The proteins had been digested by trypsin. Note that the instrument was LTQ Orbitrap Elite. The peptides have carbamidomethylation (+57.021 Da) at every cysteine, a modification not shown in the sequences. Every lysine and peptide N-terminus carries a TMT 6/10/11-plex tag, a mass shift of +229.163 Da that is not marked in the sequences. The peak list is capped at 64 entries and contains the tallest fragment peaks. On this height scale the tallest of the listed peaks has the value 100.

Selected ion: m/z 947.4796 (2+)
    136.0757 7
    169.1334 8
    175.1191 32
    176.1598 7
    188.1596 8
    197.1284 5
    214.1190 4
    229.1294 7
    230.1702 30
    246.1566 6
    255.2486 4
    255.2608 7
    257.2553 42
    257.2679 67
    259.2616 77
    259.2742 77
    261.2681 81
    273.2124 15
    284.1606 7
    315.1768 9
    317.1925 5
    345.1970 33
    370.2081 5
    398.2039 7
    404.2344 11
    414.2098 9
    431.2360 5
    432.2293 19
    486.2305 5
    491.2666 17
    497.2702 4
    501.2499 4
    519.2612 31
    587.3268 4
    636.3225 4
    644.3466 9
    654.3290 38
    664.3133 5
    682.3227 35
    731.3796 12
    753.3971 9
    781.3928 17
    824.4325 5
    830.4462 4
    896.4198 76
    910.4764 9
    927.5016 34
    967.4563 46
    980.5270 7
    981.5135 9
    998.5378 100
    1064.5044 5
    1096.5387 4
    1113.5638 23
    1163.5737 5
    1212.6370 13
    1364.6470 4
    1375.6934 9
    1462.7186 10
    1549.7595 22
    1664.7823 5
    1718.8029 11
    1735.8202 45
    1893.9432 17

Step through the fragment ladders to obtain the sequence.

Taking the precursor at m/z 947.4796 with its charge of 2+, we get a neutral mass of 1892.945 Da.

The y ladder begins at 19.018 (water plus a proton) and is read from the C-terminus:
y1 175.1191: +156.1013 = R
y2 246.1566: +71.0375 = A
y3 317.1925: +71.0359 = A
y4 431.2360: +114.0435 = N
y 587.3268: +156.0908 = tentatively R, or G + V, order unknown
y 644.3466: +57.0198 = G
y 731.3796: +87.0330 = S
y 830.4462: +99.0666 = V
y 927.5016: +97.0554 = P
y 998.5378: +71.0362 = A
y 1113.5638: +115.0260 = D
y 1212.6370: +99.0732 = V
y 1375.6934: +163.0564 = Y
y 1462.7186: +87.0252 = S
y 1549.7595: +87.0409 = S
Subtracting the last y ion from MH+: 344.19 = D with the terminal +229.16

Take a proton (1.007) as the start and read the b series from the N-terminus:
b1 345.1970: +344.1897 = D with the terminal +229.16
b2 432.2293: +87.0323 = S
b3 519.2612: +87.0319 = S
b4 682.3227: +163.0615 = Y
b5 781.3928: +99.0701 = V
b6 896.4198: +115.0270 = D
b7 967.4563: +71.0365 = A
b8 1064.5044: +97.0481 = P
b9 1163.5737: +99.0693 = V
b 1364.6470: +201.0733 = tentatively N + S, order unknown

Given the precursor mass, the b ion at 1364.6470 and the y ion at 587.3268 break bonds that are 57.01 apart: G
Given the precursor mass, the b ion at 1364.6470 and the y ion at 431.2360 break bonds that are 99.08 apart: V

Result: DSSYVDAPVSGGVNAAR, 1892.943 Da (calculated).

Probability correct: 0.99
Annotated peaks: 998.5378 (y11); 896.4198 (b6); 967.4563 (b7); 654.3290 (a4); 682.3227 (b4); 927.5016 (y10); 345.1970 (b1); 175.1191 (y1); 519.2612 (b3); 230.1702 (cleaved tag); 1113.5638 (y12); 1549.7595 (y16); 432.2293 (b2); 1893.9432 (parent); 781.3928 (b5); 491.2666 (a3); 1212.6370 (y13); 731.3796 (y8); 404.2344 (a2); 1462.7186 (y15); 981.5135 (y11-NH3); 414.2098 (y4-NH3); 644.3466 (y7); 753.3971 (a5); 1375.6934 (y14); 910.4764 (y10-NH3); 169.1334 (int. PV-CO); 398.2039 (int. PVSGG); 229.1294 (y2-NH3); 980.5270 (y11-H2O); 136.0757 (imm Y); 284.1606 (int. PVS); 246.1566 (y2); 317.1925 (y3); 1163.5737 (b9); 664.3133 (b4-H2O); 197.1284 (int. PV); 431.2360 (y4); 1064.5044 (b8); 1364.6470 (b12); 830.4462 (y9); 587.3268 (y6); 214.1190 (int. VN); 1096.5387 (y12-NH3); 497.2702 (int. PVSGGV); 501.2499 (b3-H2O)